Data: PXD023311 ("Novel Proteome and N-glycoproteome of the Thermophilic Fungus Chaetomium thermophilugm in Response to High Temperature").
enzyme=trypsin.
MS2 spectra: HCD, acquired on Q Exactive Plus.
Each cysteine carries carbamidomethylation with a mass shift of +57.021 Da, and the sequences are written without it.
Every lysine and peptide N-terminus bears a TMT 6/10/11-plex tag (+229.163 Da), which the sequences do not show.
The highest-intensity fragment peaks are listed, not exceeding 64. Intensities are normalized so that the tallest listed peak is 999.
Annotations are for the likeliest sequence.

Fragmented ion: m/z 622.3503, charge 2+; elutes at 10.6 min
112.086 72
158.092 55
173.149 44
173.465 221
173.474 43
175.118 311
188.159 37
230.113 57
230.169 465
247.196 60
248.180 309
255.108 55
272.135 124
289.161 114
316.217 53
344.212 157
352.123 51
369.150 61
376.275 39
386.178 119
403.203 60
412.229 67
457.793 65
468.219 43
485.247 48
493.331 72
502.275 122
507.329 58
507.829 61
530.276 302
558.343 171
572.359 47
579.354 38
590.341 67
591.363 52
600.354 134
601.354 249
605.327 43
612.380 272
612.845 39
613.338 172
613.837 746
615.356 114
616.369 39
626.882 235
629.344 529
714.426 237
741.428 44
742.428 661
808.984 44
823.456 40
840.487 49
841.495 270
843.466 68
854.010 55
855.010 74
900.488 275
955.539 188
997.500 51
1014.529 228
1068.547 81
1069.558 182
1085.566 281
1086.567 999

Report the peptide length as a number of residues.
The peptide has 9 residues.

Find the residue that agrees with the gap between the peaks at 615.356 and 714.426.
The gap is 99.070, which matches valine (V), residue mass 99.068.

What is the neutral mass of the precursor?
(m/z − 1.00728) × 2 = 1242.686 Da.

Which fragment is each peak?
| m/z | ion |
|---|---|
| 175.118 | y1 |
| 289.161 | y2 |
| 403.203 | y3 |
| 502.275 | y4 |
| 615.356 | y5 |
| 714.426 | y6 |
| 843.466 | y7 |
| 900.488 | y8 |
| 344.212 | b1 |
| 530.276 | b3 |
| 629.344 | b4 |
| 742.428 | b5 |
| 841.495 | b6 |
| 955.539 | b7 |
| 158.092 | y1-NH3 |
| 272.135 | y2-NH3 |
| 386.178 | y3-NH3 |
| 485.247 | y4-NH3 |
| 316.217 | a1 |
| 613.837 | prec-NH3++ |
| 112.086 | imm. R-NH3 |
| 230.169 | whole tag |

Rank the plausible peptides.
NGEVIVNNR
How sure: 0.99

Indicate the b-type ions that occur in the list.
b1, b3, b4, b5, b6 and b7.

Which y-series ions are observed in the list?
y1, y2, y3, y4, y5, y6, y7 and y8.

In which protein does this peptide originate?
Probable acetate kinase (CTHT_0010030, G0S0H4, Chaetomium thermophilum), residues 51 to 59.